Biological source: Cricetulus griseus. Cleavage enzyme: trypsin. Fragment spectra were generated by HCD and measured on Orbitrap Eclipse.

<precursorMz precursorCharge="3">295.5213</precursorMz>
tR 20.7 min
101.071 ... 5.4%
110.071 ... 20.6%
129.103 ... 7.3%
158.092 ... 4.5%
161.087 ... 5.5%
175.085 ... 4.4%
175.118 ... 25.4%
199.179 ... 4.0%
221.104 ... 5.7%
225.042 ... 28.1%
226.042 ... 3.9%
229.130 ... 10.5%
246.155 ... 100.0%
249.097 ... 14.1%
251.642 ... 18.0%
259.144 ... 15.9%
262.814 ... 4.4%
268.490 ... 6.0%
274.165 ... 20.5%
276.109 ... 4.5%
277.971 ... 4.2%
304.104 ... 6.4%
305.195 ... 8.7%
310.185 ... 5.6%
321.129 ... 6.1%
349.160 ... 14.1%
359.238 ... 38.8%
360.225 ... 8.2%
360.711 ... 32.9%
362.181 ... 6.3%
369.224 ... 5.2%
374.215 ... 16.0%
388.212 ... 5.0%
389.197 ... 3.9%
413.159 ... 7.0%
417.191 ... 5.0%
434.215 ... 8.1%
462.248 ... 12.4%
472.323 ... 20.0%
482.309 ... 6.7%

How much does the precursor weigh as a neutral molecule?
First m/z − 1.00728, then × 3: 883.542 Da.

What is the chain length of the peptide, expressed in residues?
8 residues in total.

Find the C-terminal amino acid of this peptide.
Residue: arginine (R).

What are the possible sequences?
ALDILLAR
P(correct): 85%
Not ruled out: SRAPILAR as its M+1 isotope, 15%
The fragments do not clearly separate these candidates.

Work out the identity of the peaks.
158.09 is y1-NH3+; 175.12 is y1+; 229.13 is y2-NH3+; 246.16 is y2+; 359.24 is y3+; 472.32 is y4+

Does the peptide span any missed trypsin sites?
No missed cleavages.

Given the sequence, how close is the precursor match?
The calculated m/z is 295.5236, so the error is -7.9 ppm.